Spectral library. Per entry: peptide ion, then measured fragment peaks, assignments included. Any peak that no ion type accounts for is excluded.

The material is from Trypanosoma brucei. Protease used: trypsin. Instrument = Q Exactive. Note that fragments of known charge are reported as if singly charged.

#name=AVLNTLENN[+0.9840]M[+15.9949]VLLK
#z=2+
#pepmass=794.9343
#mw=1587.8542
129.10[582] (y(1)-H2O+)
130.09[159] (y(1)-NH3+)
143.12[859] (a(2)+)
147.11[444] (y(1)+)
171.11[999] (b(2)+)
260.20[255] (y(2)+)
284.20[231] (b(3)+)
311.17[219] (int. LNT-H2O)
329.18[232] (int. LNT)
373.28[322] (y(3)+)
472.35[73] (y(4)+)
499.29[103] (b(5)+)
555.39[72] (y(5)-CH4SO+)
619.38[146] (y(5)+)
644.83[91] (y(11)-NH3++)
700.87[78] (y(12)-H2O++)
734.41[79] (y(6)+)
784.46[116] (y(7)-CH4SO+)
848.45[449] (y(7)+)
913.50[296] (y(8)-CH4SO+)
977.50[807] (y(8)+)
1026.59[198] (y(9)-CH4SO+)
1090.59[724] (y(9)+)
1191.63[382] (y(10)+)
1288.65[106] (y(11)-NH3+)
1305.67[185] (y(11)+)
Estimated probability: 90%
Competing matches: AVLNTLEN[+0.9840]NM[+15.9949]VLLK - 5%

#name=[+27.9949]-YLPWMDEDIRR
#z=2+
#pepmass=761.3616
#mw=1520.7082
112.09[15] (immonium R-NH3)
136.08[30] (immonium Y)
159.09[17] (immonium W)
175.12[99] (y(1)+)
256.14[45] (int. PW-CO)
284.14[67] (int. PW)
305.15[20] (b(2)+)
427.28[12] (y(3)-NH3+)
444.30[68] (y(3)+)
530.21[44] (int. PWMD)
559.33[14] (y(4)+)
588.29[12] (b(4)+)
600.28[11] (y(9)-H2O++)
670.37[15] (y(5)-H2O+)
671.35[18] (y(5)-NH3+)
688.38[140] (y(5)+)
752.36[22] (precursor-H2O++)
774.28[30] (int. PWMDED)
786.38[24] (y(6)-NH3+)
803.40[50] (y(6)+)
917.42[43] (y(7)-NH3+)
934.44[38] (y(7)+)
1103.49[25] (y(8)-NH3+)
1120.52[31] (y(8)+)
1200.55[139] (y(9)-NH3+)
1217.58[406] (y(9)+)
1330.66[10] (y(10)+)
1347.61[11] (b(10)+)
1521.71[999] (precursor+)
Estimated probability: 90%